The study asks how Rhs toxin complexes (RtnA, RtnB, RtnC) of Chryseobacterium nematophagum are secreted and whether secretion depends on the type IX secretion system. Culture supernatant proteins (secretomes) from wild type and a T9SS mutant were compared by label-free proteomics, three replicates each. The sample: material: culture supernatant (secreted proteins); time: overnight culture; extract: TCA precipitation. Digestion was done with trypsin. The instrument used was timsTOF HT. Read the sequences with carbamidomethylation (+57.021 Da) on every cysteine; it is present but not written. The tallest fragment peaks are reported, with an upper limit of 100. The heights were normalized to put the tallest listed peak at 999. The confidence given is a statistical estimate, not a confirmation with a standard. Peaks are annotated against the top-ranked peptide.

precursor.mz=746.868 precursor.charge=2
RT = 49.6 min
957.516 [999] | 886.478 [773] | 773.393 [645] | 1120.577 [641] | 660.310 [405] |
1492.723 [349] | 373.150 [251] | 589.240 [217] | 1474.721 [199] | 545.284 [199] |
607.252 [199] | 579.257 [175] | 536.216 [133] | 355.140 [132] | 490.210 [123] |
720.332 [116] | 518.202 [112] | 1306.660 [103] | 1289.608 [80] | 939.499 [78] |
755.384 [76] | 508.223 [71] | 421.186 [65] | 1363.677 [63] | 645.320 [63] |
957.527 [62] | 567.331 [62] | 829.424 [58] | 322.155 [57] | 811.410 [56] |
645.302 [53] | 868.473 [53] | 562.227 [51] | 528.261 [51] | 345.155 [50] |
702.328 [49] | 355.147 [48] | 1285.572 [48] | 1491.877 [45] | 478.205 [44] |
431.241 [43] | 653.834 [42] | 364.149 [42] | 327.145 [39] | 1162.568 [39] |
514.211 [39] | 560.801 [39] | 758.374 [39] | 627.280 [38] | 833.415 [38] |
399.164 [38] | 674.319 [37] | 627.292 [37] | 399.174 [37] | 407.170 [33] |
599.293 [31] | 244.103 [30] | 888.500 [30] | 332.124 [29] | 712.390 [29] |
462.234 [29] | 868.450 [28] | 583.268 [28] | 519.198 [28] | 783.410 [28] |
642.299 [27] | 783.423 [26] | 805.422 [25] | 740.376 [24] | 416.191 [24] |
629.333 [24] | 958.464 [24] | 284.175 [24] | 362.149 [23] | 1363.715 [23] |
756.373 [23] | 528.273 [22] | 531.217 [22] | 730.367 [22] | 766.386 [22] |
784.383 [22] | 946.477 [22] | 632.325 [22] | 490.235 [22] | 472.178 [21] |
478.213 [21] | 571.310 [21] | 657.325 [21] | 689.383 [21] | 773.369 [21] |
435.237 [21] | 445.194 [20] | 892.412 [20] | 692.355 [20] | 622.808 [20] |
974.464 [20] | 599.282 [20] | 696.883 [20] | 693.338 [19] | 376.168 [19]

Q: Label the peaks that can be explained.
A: 284.175 (y2); 431.241 (y3); 545.284 (y4); 660.310 (y5); 773.393 (y6); 886.478 (y7); 957.516 (y8); 1120.577 (y9); 560.801 (y9(2+)); 1306.660 (y10); 653.834 (y10(2+)); 1363.677 (y11); 373.150 (b3); 536.216 (b4); 607.252 (b5); 720.332 (b6); 833.415 (b7); 528.261 (y4-NH3); 642.299 (y5-H2O); 755.384 (y6-H2O); 756.373 (y6-NH3); 868.473 (y7-H2O); 939.499 (y8-H2O); 645.320 (y10-NH3(2+)); 355.140 (b3-H2O); 518.202 (b4-H2O); 589.240 (b5-H2O); 702.328 (b6-H2O); 345.155 (a3); 508.223 (a4); 579.257 (a5); 805.422 (a7); 1492.723 (precursor); 407.170 (internal GWY); 421.186 (internal WYA); 478.205 (internal GWYA)

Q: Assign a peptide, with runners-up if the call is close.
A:
- EGWYAILDNFHK (confidence 99%)

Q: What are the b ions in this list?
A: b3, b4, b5, b6 and b7.

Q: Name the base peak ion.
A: The peak at m/z 957.516 is the ion y8, which here means the last 8 residues (AILDNFHK), charge 1+.

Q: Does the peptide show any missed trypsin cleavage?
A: No site was missed.